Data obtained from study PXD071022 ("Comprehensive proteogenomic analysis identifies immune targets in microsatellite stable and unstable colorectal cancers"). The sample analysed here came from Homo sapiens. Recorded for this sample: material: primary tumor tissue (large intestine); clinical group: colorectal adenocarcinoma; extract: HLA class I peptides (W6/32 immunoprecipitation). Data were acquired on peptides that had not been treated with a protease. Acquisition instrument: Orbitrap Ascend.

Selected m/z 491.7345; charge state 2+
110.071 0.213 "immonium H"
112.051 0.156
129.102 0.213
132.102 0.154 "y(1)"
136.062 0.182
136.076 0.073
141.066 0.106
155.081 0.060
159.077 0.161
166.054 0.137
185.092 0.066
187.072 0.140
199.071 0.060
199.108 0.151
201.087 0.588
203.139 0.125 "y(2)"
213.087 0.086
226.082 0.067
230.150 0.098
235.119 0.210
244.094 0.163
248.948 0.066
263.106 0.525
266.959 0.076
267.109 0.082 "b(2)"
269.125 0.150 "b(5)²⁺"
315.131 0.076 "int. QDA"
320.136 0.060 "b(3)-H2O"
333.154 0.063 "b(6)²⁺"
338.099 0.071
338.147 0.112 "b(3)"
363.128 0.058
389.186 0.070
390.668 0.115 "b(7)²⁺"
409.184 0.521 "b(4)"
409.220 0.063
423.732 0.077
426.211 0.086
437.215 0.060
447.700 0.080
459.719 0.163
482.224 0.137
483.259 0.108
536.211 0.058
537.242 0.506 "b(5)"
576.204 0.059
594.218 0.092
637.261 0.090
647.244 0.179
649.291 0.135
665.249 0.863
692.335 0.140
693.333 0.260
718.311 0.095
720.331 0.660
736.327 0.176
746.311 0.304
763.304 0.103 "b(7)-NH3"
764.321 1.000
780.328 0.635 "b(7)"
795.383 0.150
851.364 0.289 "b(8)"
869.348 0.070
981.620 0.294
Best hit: HEAAQQDAL
Reliability: near certain, 99%
Alternative assignments: none
Elemental formula: C40H63N13O16
Precursor mass error: +2.9 ppm
Matched intensity: 26%
Bonds covered: 7 of 8
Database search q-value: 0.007
Source protein: Solute carrier family 12 member 8 (SLC12A8, A0AV02)
Precursor neutral mass: 981.454 Da